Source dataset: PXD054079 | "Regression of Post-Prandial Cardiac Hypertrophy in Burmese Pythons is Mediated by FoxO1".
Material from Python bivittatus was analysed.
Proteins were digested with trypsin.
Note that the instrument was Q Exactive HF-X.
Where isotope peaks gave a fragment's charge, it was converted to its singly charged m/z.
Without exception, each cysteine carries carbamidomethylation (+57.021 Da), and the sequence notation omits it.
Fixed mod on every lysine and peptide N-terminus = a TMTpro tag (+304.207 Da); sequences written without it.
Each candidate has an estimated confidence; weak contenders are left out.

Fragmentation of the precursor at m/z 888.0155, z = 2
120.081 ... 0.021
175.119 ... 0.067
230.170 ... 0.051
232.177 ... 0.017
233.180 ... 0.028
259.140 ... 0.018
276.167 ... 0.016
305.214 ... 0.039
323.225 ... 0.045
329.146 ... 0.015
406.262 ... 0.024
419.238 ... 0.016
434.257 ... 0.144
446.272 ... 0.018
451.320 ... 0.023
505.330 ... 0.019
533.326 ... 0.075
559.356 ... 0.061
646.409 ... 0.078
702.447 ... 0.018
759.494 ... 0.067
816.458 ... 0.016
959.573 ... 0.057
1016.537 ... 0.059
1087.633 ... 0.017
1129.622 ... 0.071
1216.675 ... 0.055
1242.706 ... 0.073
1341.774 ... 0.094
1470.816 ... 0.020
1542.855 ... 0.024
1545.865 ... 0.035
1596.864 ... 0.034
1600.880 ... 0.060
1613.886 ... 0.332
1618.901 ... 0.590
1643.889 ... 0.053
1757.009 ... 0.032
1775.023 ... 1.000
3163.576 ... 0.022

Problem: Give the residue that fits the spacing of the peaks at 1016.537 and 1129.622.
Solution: Delta = 113.085; match: leucine or isoleucine (L/I) (residue mass 113.084).

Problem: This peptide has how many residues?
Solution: Number of residues: 13.

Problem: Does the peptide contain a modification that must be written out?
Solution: No, none to report.

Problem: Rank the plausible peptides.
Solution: EVLLEAQELAVTR, 99%

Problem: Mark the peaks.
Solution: 175.119 [y1], 259.140 [y2-17], 276.167 [y2], 305.214 [cleaved tag], 329.146 [int EAQ], 406.262 [a1], 434.257 [b1], 446.272 [y4], 505.330 [a2], 533.326 [b2], 559.356 [y5], 646.409 [b3], 759.494 [b4], 816.458 [y7], 959.573 [b6], 1016.537 [y9], 1087.633 [b7], 1129.622 [y10], 1216.675 [b8], 1242.706 [y11], 1341.774 [y12], 1775.023 [prec]

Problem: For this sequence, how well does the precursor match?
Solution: Taking 888.0153 as the calculated m/z, the error equals +0.2 ppm.

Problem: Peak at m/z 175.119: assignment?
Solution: m/z 175.119 is assigned as y1, that is, the last residue (R), charge 1+.